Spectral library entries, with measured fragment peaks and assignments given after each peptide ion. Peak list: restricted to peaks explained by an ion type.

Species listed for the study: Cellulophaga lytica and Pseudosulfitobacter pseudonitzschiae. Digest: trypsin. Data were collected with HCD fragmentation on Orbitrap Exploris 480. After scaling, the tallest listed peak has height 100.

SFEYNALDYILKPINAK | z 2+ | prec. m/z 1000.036
129.102; 10.1 = y(1)-H2O
136.076; 4.2 = Imm-Y
147.113; 5.5 = y(1)
207.113; 28.2 = a(2)
218.150; 6.8 = y(2)
235.108; 26.4 = b(2)
277.119; 4.4 = int(FE)
278.114; 4.5 = int(YN)
325.187; 4.5 = int(PIN)
332.194; 13.9 = y(3)
349.150; 6.5 = int(YNA)
364.151; 32.8 = b(3)
392.182; 7.7 = int(LDY)
396.224; 6.0 = int(PINA)
414.201; 4.0 = int(NALD)
445.277; 4.0 = y(4)
478.195; 5.0 = int(EYNA)
505.265; 4.5 = int(LDYI)
525.310; 4.4 = y(5)-NH3
527.216; 7.1 = b(4)
542.330; 100.0 = y(5)
624.234; 7.4 = b(5)-NH3
641.259; 5.7 = b(5)
670.424; 31.0 = y(6)
694.288; 7.9 = b(6)-H2O
695.273; 11.8 = b(6)-NH3
712.297; 18.4 = b(6)
736.930; 4.0 = y(13)²⁺
737.438; 5.9 = y(13)²⁺+i
783.509; 23.9 = y(7)
808.364; 5.7 = b(7)-NH3
818.458; 7.7 = y(14)²⁺
818.963; 9.7 = y(14)²⁺+i
825.383; 6.2 = b(7)
896.598; 15.5 = y(8)
940.411; 4.3 = b(8)
991.527; 9.2 = precursor-NH3²⁺
1059.662; 22.4 = y(9)
1086.451; 3.9 = b(9)-NH3
1103.461; 5.7 = b(9)
1174.684; 36.5 = y(10)
1216.570; 3.9 = b(10)
1287.766; 25.6 = y(11)
1358.810; 14.6 = y(12)
1472.846; 12.6 = y(13)
Posterior probability: 99%

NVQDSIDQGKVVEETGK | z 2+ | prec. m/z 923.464
101.071; 14.2 = Imm-Q
129.102; 13.1 = y(1)-H2O
186.124; 74.7 = a(2)
204.134; 25.4 = y(2)
214.118; 44.1 = b(2)
244.093; 14.9 = int(QD)
305.182; 45.3 = y(3)
313.114; 7.3 = int(QDS-H2O)
325.151; 7.3 = b(3)-NH3
331.125; 10.6 = int(QDS)
342.176; 24.4 = b(3)
416.215; 10.3 = y(4)-H2O
434.225; 31.5 = y(4)
457.204; 17.6 = b(4)
526.227; 15.2 = b(5)-H2O
544.239; 22.6 = b(5)
545.250; 8.1 = y(5)-H2O
563.266; 45.3 = y(5)
639.310; 11.3 = b(6)-H2O
662.335; 35.6 = y(6)
695.369; 20.2 = y(13)²⁺
752.879; 14.0 = y(14)²⁺
761.408; 29.1 = y(7)
772.348; 14.3 = b(7)
807.906; 18.0 = y(15)-H2O²⁺
808.397; 52.7 = y(15)-NH3²⁺
816.909; 67.6 = y(15)²⁺
866.446; 20.9 = y(16)²⁺
889.503; 7.3 = y(8)
914.459; 45.7 = precursor-H2O²⁺
914.955; 100.0 = precursor-NH3²⁺
946.523; 43.4 = y(9)
1057.558; 20.0 = y(10)-NH3
1074.580; 35.7 = y(10)
1085.528; 7.1 = b(10)
1184.597; 16.7 = b(11)
1189.607; 78.7 = y(11)
1283.652; 18.1 = b(12)
1302.697; 20.7 = y(12)
1389.718; 33.2 = y(13)
1486.755; 7.0 = y(14)-H2O
1504.755; 45.3 = y(14)
1541.763; 11.1 = b(14)
1615.810; 10.6 = y(15)-NH3
1632.822; 14.7 = y(15)
Posterior probability: 99%

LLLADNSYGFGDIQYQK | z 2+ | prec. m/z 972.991
129.102; 17.6 = y(1)-H2O
136.077; 10.6 = Imm-Y
147.113; 13.7 = y(1)
185.130; 7.9 = int(LA)
199.181; 52.1 = a(2)
227.175; 100.0 = b(2)
258.145; 26.4 = y(2)-NH3
275.172; 11.8 = y(2)
292.131; 9.7 = int(QY)
298.212; 11.0 = int(LLA)
300.157; 14.7 = int(LAD)
340.259; 29.7 = b(3)
411.301; 8.9 = b(4)
413.243; 9.8 = int(LLAD)
438.236; 41.7 = y(3)
549.267; 11.5 = y(4)-NH3
566.295; 28.3 = y(4)
679.376; 30.4 = y(5)
727.409; 8.0 = b(7)
794.409; 8.7 = y(6)
851.426; 59.2 = y(7)
964.489; 8.2 = precursor-NH3²⁺
998.498; 27.1 = y(8)
1055.516; 99.0 = y(9)
1218.581; 53.7 = y(10)
1305.609; 35.7 = y(11)
1419.651; 24.9 = y(12)
1534.686; 30.5 = y(13)
1605.716; 28.2 = y(14)
Posterior probability: 99%

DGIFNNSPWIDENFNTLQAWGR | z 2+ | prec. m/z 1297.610
120.081; 11.3 = Imm-F
175.119; 13.1 = y(1)
229.093; 10.8 = int(NN)
232.140; 77.4 = y(2)
258.146; 8.8 = a(3)
262.118; 14.6 = int(FN)
284.139; 14.2 = int(PW)
286.140; 46.3 = b(3)
316.125; 11.9 = int(NNS)
376.160; 13.7 = int(FNN)
397.224; 6.4 = int(PWI)
418.220; 64.1 = y(3)
433.207; 12.0 = b(4)
463.193; 17.5 = int(FNNS)
489.257; 83.1 = y(4)
512.254; 13.9 = int(PWID)
530.223; 7.5 = b(5)-NH3
547.255; 11.2 = b(5)
600.292; 9.3 = y(5)-NH3
617.318; 67.9 = y(5)
644.268; 21.8 = b(6)-NH3
661.293; 13.4 = b(6)
720.334; 7.9 = a(7)
730.395; 25.4 = y(6)
748.325; 37.6 = b(7)
755.337; 6.5 = int(PWIDEN)
831.447; 31.1 = y(7)
915.439; 9.3 = y(15)-NH3²⁺
923.949; 23.3 = y(15)²⁺
945.490; 41.0 = y(8)
1014.434; 10.4 = b(9)-NH3
1031.458; 7.5 = b(9)
1092.557; 29.9 = y(9)
1127.521; 10.5 = b(10)-NH3
1144.548; 10.3 = b(10)
1206.603; 39.6 = y(10)
1289.098; 7.3 = precursor-NH3²⁺
1335.647; 36.6 = y(11)
1433.653; 10.9 = y(12)-NH3
1450.672; 100.0 = y(12)
1563.753; 30.5 = y(13)
1846.894; 68.5 = y(15)
Posterior probability: 99%

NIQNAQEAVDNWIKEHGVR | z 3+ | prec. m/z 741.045
101.071; 15.5 = Imm-Q
175.119; 9.5 = y(1)
200.139; 100.0 = a(2)
228.134; 23.4 = b(2)
242.150; 4.9 = int(IQ)
243.109; 8.4 = int(QN)
258.110; 4.9 = int(QE)
314.145; 10.8 = int(QNA)
329.145; 5.3 = int(AQE)
331.210; 8.3 = y(3)
356.192; 11.2 = b(3)
468.270; 17.3 = y(4)
541.274; 5.8 = b(5)
569.811; 10.7 = y(9)²⁺
597.312; 17.3 = y(5)
627.320; 11.5 = y(10)²⁺
676.861; 10.4 = y(11)²⁺
712.378; 22.9 = y(12)²⁺
725.409; 21.5 = y(6)
767.897; 7.6 = y(13)-H2O²⁺
776.899; 23.1 = y(13)²⁺
831.924; 5.2 = y(14)-H2O²⁺
832.416; 23.7 = y(14)-NH3²⁺
838.496; 12.2 = y(7)
840.927; 21.5 = y(14)²⁺
876.446; 32.4 = y(15)²⁺
924.962; 12.2 = y(16)-NH3²⁺
933.469; 45.7 = y(16)²⁺
988.489; 12.5 = y(17)-H2O²⁺
988.986; 47.3 = y(17)-NH3²⁺
997.498; 43.1 = y(17)²⁺
1024.567; 5.7 = y(8)
1138.605; 15.4 = y(9)
1253.645; 16.9 = y(10)
1352.698; 8.2 = y(11)
1423.732; 8.0 = y(12)
Posterior probability: 99%

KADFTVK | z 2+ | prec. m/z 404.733
120.081; 39.9 = Imm-F
129.102; 100.0 = y(1)-H2O
130.086; 38.1 = y(1)-NH3
147.113; 65.2 = y(1)
396.220; 38.7 = precursor-NH3²⁺
445.208; 8.2 = b(4)-NH3
494.292; 8.2 = y(4)
563.292; 13.3 = b(5)
609.320; 14.7 = y(5)
644.346; 8.4 = b(6)-H2O
662.354; 10.0 = b(6)
680.364; 50.9 = y(6)
Posterior probability: 99%